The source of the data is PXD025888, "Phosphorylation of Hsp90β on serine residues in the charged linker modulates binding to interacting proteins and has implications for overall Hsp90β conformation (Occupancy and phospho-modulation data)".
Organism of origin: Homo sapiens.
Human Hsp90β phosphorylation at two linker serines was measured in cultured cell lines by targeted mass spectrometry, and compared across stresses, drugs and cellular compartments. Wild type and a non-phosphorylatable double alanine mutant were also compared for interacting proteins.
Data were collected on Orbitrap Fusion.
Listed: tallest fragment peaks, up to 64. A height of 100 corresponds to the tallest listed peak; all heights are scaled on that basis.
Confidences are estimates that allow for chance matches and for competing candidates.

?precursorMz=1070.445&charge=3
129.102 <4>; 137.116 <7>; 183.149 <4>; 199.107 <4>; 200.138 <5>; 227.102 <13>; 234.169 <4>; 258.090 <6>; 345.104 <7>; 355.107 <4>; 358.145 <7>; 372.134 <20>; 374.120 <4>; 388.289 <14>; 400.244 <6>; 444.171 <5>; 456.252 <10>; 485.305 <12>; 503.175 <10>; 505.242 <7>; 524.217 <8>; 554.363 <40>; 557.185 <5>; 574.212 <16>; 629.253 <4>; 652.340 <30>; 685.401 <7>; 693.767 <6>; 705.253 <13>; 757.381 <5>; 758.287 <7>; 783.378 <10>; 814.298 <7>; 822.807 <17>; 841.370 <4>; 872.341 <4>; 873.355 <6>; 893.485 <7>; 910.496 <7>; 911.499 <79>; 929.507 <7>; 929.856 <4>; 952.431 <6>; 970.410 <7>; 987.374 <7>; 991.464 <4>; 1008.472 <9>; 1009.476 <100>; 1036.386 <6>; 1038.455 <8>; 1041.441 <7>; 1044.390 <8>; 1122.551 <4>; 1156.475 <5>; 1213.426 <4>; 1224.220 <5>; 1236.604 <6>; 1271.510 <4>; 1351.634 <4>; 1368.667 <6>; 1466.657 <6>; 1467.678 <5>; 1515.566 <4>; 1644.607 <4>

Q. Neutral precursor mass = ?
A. The expression (m/z − 1.00728) × 3 evaluates to 3208.313 Da.

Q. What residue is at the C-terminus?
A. Lysine, i.e. K.

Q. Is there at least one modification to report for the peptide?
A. Yes. Mods: carbamidomethylation on C1, a heavy SILAC label on K7, phosphorylation on S24, a heavy SILAC label on K26 and a heavy SILAC label on K27.

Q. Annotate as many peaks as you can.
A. [(388.289, "y3"), (652.340, "y5"), (783.378, "y6"), (1009.476, "y8"), (505.242, "y8++"), (1122.551, "y9"), (1236.604, "y10"), (1351.634, "y11"), (1466.657, "y12"), (258.090, "b2"), (372.134, "b3"), (503.175, "b4"), (574.212, "b5"), (705.253, "b6"), (970.410, "b8"), (1041.441, "b9"), (1156.475, "b10"), (693.767, "b12++"), (1515.566, "b13"), (758.287, "b13++"), (1644.607, "b14"), (822.807, "b14++"), (872.341, "b15++"), (929.856, "b16++"), (987.374, "b17++"), (1044.390, "b18++"), (137.116, "y1-H2O"), (554.363, "y5-H3PO4"), (685.401, "y6-H3PO4"), (911.499, "y8-H3PO4"), (991.464, "y8-H2O"), (456.252, "y8-H3PO4++"), (355.107, "b3-NH3"), (557.185, "b5-NH3"), (814.298, "b14-NH3++"), (199.107, "internal PE-CO"), (227.102, "internal PE"), (234.169, "internal PK[Label:13C(6)15N(2)]"), (345.104, "internal DDN"), (358.145, "internal PEM"), (374.120, "internal DEE"), (444.171, "internal VDDN"), (1467.678, "y12 M+1")]

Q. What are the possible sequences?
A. C[Carbamidomethyl]PNMAMK[Label:13C(6)15N(2)]EADDDEEVDDNIPEMPS[Phospho]PK[Label:13C(6)15N(2)]K[Label:13C(6)15N(2)], probability 98%

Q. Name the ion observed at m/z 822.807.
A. That's b14++ at m/z 822.807, in other words the first 14 residues (CPNMAMKEADDDEE), charge 2+.